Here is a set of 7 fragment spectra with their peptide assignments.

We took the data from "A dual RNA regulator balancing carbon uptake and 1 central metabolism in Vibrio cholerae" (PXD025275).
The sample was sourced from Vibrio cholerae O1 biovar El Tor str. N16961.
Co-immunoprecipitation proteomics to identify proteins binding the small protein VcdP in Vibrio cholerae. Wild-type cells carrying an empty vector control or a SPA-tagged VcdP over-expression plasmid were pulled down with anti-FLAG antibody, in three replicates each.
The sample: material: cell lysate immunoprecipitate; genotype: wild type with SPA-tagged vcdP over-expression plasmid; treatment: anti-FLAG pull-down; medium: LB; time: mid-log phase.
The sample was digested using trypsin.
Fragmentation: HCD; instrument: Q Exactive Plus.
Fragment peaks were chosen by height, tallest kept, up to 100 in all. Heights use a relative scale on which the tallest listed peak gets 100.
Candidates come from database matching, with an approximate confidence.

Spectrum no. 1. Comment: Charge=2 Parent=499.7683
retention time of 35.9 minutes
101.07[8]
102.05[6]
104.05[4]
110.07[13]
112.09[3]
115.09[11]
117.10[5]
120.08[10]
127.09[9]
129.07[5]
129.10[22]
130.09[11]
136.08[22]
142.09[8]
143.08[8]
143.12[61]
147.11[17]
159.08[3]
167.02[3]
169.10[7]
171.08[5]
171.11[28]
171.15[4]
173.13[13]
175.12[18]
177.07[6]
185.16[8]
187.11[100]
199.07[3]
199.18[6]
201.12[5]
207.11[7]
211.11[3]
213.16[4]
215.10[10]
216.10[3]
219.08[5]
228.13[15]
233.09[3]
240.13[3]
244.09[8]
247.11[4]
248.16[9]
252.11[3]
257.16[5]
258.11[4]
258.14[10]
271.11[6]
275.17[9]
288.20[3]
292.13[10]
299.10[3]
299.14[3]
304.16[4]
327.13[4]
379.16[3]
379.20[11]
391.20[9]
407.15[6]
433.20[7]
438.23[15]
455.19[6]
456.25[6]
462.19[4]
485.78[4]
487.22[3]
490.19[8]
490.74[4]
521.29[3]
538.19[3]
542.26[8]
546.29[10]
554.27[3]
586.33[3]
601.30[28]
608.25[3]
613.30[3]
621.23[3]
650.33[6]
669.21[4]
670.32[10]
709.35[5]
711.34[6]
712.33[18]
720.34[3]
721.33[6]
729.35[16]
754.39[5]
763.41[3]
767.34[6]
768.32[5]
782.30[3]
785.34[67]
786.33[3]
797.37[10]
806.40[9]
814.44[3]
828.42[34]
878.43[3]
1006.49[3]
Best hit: AVVQYYQK
Certainty: very high
Could also be: none close
Taxon: Vibrio cholerae | Measured neutral mass: 997.522 Da
Ion assignments:
101.07 → Q immonium
129.10 → y1-H2O
130.09 → y1-NH3
136.08 → Y immonium
143.12 → a2
147.11 → y1
171.11 → b2
257.16 → y2-H2O
258.14 → y2-NH3
275.17 → y2
391.20 → VQY internal
438.23 → y3
455.19 → QYY internal
601.30 → y4
712.33 → y5-NH3
729.35 → y5
828.42 → y6

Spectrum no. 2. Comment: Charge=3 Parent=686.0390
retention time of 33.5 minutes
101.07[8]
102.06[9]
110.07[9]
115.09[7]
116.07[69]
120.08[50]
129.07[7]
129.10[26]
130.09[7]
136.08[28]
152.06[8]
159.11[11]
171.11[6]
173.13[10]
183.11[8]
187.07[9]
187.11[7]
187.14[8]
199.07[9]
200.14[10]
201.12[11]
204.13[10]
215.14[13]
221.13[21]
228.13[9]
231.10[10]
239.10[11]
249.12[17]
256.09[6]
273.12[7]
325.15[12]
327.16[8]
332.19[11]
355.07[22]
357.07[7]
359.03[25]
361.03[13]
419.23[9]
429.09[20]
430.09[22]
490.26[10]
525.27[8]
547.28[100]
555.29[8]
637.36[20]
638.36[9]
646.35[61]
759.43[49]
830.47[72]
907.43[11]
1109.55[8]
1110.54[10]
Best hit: QVNLSIQAGESVAIVGASGAGK
Certainty: high
Could also be: none close
Taxon: Vibrio cholerae | Measured neutral mass: 2055.095 Da
Ion assignments:
101.07 → a1
102.06 → E immonium
129.07 → AG internal
129.10 → y1-H2O
130.09 → y1-NH3
171.11 → VA internal
173.13 → LS-CO internal
183.11 → LS-H2O internal
187.07 → GE internal
187.11 → y2-NH3
200.14 → a2
201.12 → LS internal
204.13 → y2
228.13 → b2
273.12 → GASG internal
325.15 → b3-NH3
332.19 → y4
419.23 → y5
490.26 → y6
525.27 → b5-NH3
547.28 → y7
637.36 → b6-H2O
638.36 → b6-NH3
646.35 → y8
759.43 → y9
830.47 → y10
1109.55 → b11-H2O
1110.54 → b11-NH3

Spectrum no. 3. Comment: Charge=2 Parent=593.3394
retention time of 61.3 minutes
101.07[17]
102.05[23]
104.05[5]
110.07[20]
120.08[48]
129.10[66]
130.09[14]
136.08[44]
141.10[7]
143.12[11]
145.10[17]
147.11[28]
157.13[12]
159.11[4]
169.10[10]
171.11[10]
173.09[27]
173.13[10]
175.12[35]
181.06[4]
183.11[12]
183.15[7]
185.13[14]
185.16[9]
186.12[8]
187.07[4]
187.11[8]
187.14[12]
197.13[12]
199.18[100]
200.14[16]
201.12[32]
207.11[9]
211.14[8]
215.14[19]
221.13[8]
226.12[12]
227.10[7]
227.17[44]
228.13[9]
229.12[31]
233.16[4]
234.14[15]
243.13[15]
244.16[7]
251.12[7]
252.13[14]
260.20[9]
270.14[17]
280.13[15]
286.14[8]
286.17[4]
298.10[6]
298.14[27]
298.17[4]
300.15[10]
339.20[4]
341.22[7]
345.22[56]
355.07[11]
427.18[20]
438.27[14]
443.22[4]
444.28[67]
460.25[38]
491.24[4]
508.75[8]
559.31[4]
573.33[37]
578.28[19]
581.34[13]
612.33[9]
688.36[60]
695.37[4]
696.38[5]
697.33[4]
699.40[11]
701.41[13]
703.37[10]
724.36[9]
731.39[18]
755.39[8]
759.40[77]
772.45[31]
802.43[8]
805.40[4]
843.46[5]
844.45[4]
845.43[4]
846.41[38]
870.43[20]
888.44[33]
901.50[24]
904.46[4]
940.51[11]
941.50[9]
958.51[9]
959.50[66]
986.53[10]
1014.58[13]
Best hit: LILDATDPLSK
Certainty: very high
Could also be: none close
Taxon: Vibrio cholerae | Measured neutral mass: 1184.664 Da
Ion assignments:
129.10 → y1-H2O
130.09 → y1-NH3
147.11 → y1
199.18 → a2
227.17 → b2
234.14 → y2
300.15 → LDA internal
444.28 → y4
559.31 → y5
731.39 → y7
846.41 → y8
941.50 → y9-H2O
959.50 → y9

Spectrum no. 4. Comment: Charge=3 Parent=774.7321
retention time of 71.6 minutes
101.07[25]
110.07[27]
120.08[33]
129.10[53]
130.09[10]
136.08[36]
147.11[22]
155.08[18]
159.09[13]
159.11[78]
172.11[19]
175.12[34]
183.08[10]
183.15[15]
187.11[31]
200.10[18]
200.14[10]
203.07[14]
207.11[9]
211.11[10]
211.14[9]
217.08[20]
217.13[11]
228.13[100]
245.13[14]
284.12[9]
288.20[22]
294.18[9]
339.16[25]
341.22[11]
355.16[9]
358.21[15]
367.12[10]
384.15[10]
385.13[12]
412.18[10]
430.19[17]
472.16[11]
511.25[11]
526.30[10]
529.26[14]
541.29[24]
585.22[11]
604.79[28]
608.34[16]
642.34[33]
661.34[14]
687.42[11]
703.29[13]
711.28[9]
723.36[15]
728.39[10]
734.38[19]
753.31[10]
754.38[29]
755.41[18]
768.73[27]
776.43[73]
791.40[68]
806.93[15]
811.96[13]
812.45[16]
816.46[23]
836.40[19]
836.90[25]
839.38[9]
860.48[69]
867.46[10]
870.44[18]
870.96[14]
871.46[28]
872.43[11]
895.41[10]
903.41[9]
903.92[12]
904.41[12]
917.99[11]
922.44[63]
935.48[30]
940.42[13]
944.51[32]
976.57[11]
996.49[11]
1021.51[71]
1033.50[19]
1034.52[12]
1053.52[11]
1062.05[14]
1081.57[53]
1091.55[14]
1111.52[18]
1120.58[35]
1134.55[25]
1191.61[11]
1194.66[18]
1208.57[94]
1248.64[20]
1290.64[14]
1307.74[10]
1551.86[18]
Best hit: QASDSNPAPFLIHQESNVIVR
Certainty: very high
Could also be: none close
Taxon: Vibrio cholerae | Measured neutral mass: 2321.174 Da
Ion assignments:
101.07 → a1
110.07 → H immonium
120.08 → F immonium
172.11 → a2
175.12 → y1
183.08 → b2-NH3
200.10 → b2
358.21 → PFL internal
384.15 → b4-H2O
430.19 → ESNV internal
472.16 → b5-NH3
526.30 → PAPFL internal
541.29 → y9 2+
585.22 → b6-H2O
687.42 → y6
753.31 → b8-H2O
768.73 → precursor-H2O 3+
776.43 → y13 2+
811.96 → y14 2+
812.45 → y14 2+ M+1
816.46 → y7
860.48 → y15 2+
944.51 → y8
1062.05 → y19 2+
1081.57 → y9
1194.66 → y10
1307.74 → y11
1551.86 → y13

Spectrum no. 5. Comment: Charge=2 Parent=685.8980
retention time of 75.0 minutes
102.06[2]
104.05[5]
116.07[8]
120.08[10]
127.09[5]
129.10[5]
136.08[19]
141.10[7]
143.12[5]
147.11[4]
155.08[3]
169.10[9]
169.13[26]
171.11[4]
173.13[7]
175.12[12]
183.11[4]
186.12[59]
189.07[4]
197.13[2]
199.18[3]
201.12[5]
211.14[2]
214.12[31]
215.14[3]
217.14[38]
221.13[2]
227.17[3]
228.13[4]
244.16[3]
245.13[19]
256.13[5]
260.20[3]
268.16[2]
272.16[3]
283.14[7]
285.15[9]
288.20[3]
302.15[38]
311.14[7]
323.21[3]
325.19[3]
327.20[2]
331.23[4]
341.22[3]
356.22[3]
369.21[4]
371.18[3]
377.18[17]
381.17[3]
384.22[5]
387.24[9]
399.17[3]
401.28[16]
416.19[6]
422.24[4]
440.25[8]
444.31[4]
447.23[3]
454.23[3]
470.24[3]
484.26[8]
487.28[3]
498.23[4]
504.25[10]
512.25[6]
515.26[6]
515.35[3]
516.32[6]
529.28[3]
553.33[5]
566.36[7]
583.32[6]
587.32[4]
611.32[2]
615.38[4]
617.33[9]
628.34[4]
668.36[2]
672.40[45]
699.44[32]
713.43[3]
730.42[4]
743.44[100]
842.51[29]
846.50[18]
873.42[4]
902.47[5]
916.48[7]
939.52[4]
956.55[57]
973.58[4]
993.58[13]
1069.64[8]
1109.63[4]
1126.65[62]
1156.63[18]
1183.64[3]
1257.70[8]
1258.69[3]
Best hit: IMGLNVAGVDLLR
Certainty: very high
Could also be: none close
Taxon: Vibrio cholerae | Measured neutral mass: 1369.781 Da
Ion assignments:
104.05 → M immonium
143.12 → GL-CO internal
171.11 → GL internal
175.12 → y1
186.12 → NV-CO internal
189.07 → MG internal
199.18 → LL-CO internal
214.12 → NV internal
217.14 → a2
227.17 → LL internal
228.13 → LN internal
245.13 → b2
285.15 → GLN internal
288.20 → y2
302.15 → b3
327.20 → LNV internal
384.22 → GLNV internal
401.28 → y3
416.19 → MGLN internal
512.25 → b5-NH3
516.32 → y4
529.28 → b5
611.32 → b6-NH3
615.38 → y5
628.34 → b6
672.40 → y6
743.44 → y7
842.51 → y8
939.52 → y9-NH3
956.55 → y9
1069.64 → y10
1109.63 → y11-NH3
1126.65 → y11
1257.70 → y12

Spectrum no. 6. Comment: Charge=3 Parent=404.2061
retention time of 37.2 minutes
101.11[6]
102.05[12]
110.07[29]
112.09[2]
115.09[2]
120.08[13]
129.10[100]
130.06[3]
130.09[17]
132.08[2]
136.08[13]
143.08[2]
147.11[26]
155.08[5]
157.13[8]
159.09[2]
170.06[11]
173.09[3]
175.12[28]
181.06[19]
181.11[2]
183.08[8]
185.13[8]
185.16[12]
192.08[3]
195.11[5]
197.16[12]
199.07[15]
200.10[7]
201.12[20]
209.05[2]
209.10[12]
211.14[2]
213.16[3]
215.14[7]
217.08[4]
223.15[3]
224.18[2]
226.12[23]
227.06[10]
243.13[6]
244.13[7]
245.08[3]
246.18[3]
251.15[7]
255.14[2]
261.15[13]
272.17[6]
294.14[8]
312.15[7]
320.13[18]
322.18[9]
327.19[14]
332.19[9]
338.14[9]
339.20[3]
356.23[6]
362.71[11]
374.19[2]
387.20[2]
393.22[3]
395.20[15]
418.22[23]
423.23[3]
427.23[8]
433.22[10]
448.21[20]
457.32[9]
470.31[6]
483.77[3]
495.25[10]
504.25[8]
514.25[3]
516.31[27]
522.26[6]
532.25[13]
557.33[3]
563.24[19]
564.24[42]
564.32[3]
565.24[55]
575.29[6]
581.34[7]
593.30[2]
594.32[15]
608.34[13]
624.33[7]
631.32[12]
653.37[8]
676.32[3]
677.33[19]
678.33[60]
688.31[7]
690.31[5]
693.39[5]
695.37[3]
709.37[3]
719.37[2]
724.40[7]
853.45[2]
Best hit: EDIEAHLAANK
Certainty: very high
Could also be: none close
Taxon: Vibrio cholerae | Measured neutral mass: 1209.596 Da
Ion assignments:
101.11 → K immonium
102.05 → a1
110.07 → H immonium
129.10 → y1-H2O
130.09 → y1-NH3
147.11 → y1
217.08 → a2
227.06 → b2-H2O
244.13 → y2-NH3
245.08 → b2
261.15 → y2
320.13 → EAH-H2O internal
322.18 → AHL internal
327.19 → y6 2+
332.19 → y3
338.14 → EAH internal
362.71 → y7 2+
393.22 → AHLA internal
418.22 → y8-H2O 2+
427.23 → y8 2+
483.77 → y9 2+
516.31 → y5
653.37 → y6
724.40 → y7
853.45 → y8

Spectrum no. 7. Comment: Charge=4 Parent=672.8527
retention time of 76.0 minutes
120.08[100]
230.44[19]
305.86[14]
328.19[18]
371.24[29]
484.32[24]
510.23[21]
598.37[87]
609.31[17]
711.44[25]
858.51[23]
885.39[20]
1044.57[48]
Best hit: EAQQAVEEIVAFSELGEFINLPVR
Certainty: high
Could also be: none close
Taxon: Vibrio cholerae | Measured neutral mass: 2687.382 Da
Ion assignments:
120.08 → F immonium
371.24 → y3
484.32 → y4
510.23 → b5-H2O
598.37 → y5
711.44 → y6
858.51 → y7
885.39 → b8
1044.57 → y9